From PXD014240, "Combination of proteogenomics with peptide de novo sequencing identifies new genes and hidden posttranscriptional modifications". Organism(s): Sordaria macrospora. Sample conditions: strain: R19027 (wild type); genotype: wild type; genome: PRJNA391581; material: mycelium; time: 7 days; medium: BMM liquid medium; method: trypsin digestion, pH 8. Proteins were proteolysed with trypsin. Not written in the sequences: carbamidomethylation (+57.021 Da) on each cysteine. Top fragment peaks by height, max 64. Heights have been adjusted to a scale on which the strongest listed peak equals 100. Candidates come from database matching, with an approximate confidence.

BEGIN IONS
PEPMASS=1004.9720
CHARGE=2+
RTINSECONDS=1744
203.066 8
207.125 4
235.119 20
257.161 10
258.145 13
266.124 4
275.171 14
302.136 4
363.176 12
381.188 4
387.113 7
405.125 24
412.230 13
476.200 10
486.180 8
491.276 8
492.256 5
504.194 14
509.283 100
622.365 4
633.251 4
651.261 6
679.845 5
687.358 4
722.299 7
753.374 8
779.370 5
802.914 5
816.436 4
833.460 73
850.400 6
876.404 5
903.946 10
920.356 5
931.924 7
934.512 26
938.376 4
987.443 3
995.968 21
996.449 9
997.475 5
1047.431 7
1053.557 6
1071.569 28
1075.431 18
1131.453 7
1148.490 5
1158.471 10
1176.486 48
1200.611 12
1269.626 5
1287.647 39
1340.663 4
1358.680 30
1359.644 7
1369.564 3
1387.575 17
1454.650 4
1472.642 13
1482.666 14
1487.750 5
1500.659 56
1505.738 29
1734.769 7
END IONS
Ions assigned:
y2: 275.171
y3: 412.230
y4: 509.283
y5: 622.365
y7: 833.460
y8: 934.512
y9: 1071.569
y10: 1200.611
y11: 1287.647
y12: 1358.680
y12^2+: 679.845
y13: 1505.738
y13^2+: 753.374
y14^2+: 802.914
y16^2+: 903.946
b2: 203.066
b4: 405.125
b5: 504.194
b6: 651.261
b7: 722.299
b9: 938.376
b10: 1075.431
b11: 1176.486
b13: 1387.575
b14: 1500.659
b16: 1734.769
b17^2+: 931.924
y2-H2O: 257.161
y2-NH3: 258.145
y4-H2O: 491.276
y4-NH3: 492.256
y7-NH3: 816.436
y9-H2O: 1053.557
y11-H2O: 1269.626
y12-H2O: 1340.663
y13-H2O: 1487.750
b4-H2O: 387.113
b5-H2O: 486.180
b6-H2O: 633.251
b9-H2O: 920.356
b11-H2O: 1158.471
b13-H2O: 1369.564
a5: 476.200
a10: 1047.431
a11: 1148.490
p-H2O^2+: 995.968
p-NH3^2+: 996.449
int(PH-CO): 207.125
int(PH): 235.119
int(HQ): 266.124
int(SDV): 302.136
int(PHQ): 363.176
int(PNIPHQ): 687.358
First choice: SDSDVFASEHTPNIPHQK (confidence 99%)
Calculated mass: 2007.9286 Da | Error: +0.4 ppm | Backbone bonds with an ion: 14 of 17 | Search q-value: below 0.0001 | Protein: Ubiquitin carboxyl-terminal hydrolase (SMACR_09023, A0A8S8ZXH7) | Position in protein: 367-384 | Taxon: Sordaria macrospora